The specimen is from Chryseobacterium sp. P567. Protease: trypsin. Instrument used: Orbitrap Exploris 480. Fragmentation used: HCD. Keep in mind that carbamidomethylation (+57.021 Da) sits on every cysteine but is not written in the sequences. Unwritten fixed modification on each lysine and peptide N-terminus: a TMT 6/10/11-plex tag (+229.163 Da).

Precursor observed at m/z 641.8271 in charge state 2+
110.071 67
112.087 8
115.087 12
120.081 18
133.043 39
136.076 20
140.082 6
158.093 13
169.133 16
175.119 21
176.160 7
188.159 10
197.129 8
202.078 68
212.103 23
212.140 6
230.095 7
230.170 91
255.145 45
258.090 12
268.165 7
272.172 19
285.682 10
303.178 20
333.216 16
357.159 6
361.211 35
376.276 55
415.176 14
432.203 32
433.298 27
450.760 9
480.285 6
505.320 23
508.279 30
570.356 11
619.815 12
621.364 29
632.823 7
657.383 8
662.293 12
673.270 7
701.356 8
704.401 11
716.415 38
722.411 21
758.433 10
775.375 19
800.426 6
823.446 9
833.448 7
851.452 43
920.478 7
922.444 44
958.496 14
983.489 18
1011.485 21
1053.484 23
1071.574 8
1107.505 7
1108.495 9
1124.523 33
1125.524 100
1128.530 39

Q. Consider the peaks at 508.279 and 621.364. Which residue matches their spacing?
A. The peaks are 113.085 apart, matching leucine or isoleucine (L/I) with residue mass 113.084.

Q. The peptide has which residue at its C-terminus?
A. Arginine, i.e. R.

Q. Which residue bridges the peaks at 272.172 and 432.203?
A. gap=160.031; residue=cysteine (C) with carbamidomethylation; residue mass=160.031

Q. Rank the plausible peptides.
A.
1. MFLTECPR: 99%

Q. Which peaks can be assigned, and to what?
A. 230.170 = cleaved tag | 255.145 = y2-NH3 | 922.444 = y7 | 851.452 = b5 | 133.043 = immonium C(cam) | 361.211 = b1 | 432.203 = y3 | 508.279 = b2 | 621.364 = b3 | 1011.485 = b6 | 722.411 = b4 | 175.119 = y1 | 272.172 = y2 | 775.375 = y6 | 983.489 = a6 | 120.081 = immonium F | 333.216 = a1 | 415.176 = y3-NH3 | 158.093 = y1-NH3 | 662.293 = y5 | 704.401 = b4-H2O | 112.087 = immonium R-NH3 | 833.448 = b5-H2O | 632.823 = prec-H2O++ | 480.285 = a2

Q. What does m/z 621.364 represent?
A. The ion at m/z 621.364 is b3, corresponding to the first 3 residues (MFL), charge 1+.

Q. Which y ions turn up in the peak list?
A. y1, y2, y3, y5, y6 and y7.

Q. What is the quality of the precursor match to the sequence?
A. The calculated value is m/z 641.8279, and the resulting error is -1.3 ppm.